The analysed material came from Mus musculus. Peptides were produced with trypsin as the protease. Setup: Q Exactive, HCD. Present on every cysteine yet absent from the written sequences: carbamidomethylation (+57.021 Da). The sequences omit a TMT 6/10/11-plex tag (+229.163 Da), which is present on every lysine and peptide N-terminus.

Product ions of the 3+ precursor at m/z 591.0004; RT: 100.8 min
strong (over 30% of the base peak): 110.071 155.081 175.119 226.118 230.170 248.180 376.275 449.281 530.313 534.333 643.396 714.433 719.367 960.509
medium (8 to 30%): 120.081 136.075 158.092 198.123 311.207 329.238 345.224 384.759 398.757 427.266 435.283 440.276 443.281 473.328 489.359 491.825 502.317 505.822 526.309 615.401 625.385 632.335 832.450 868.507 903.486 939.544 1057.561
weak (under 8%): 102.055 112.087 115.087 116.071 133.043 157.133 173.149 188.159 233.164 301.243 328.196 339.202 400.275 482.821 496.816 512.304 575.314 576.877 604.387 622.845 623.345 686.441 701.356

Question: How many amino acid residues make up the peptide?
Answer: The peptide has 16 residues.

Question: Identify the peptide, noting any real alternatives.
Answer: VNSLAPGAISGTEGLR [99%]

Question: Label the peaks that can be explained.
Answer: 102.055 (imm E), 112.087 (imm R-17), 155.081 (int(PG)), 158.092 (y1-17), 175.119 (y1), 226.118 (int(APG)), 230.170 (tag ion), 301.243 (a1), 328.196 (y3-17), 329.238 (b1), 339.202 (int(LAPG)), 345.224 (y3), 443.281 (b2), 502.317 (a3), 512.304 (b3-18), 530.313 (b3), 575.314 (y5), 615.401 (a4), 625.385 (b4-18), 632.335 (y6), 643.396 (b4), 686.441 (a5), 701.356 (y7-18), 714.433 (b5), 719.367 (y7), 832.450 (y8), 868.507 (b7), 903.486 (y9), 939.544 (b8), 960.509 (y10), 1057.561 (y11)